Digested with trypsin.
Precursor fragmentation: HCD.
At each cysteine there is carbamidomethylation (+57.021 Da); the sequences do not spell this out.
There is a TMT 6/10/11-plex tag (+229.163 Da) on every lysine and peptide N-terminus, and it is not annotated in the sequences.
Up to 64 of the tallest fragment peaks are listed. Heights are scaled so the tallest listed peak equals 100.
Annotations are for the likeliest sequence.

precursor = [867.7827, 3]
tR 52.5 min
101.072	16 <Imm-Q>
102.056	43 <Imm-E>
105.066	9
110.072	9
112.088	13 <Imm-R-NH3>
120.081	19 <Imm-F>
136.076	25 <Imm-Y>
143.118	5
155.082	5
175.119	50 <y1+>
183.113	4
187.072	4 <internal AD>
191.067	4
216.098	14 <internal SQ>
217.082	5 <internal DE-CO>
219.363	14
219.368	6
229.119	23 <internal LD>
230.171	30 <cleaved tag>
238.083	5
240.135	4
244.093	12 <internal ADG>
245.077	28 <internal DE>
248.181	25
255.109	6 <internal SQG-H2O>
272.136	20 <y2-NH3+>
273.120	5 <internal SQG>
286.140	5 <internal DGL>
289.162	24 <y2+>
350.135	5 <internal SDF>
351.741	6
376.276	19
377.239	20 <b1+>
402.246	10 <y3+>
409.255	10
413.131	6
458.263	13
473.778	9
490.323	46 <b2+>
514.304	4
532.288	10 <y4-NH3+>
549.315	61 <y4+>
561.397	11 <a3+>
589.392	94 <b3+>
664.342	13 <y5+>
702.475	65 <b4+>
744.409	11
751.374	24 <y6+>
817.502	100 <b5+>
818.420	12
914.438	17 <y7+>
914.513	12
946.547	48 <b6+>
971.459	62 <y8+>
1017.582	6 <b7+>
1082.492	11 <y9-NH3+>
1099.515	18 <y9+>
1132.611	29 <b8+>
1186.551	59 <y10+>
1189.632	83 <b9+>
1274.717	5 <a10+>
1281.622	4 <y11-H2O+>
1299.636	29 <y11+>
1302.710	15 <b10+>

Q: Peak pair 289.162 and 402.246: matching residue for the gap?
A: The distance between the peaks is 113.084, which fits the residue mass of leucine or isoleucine (L/I), 113.084.

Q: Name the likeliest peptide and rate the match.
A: FLVLDEADGLLSQGYSDFINR (prob. 99%)

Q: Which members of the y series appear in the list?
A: y1, y2, y3, y4, y5, y6, y7, y8, y9, y10 and y11.

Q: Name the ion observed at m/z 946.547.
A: The m/z 946.547 peak is b6+, meaning the first 6 residues (FLVLDE), charge 1+.

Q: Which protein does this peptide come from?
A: ATP-dependent RNA helicase DDX1 (DDX1, Q92499), residues 366 to 386.

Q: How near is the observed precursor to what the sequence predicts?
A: The error is -2.4 ppm relative to the theoretical m/z of 867.7848.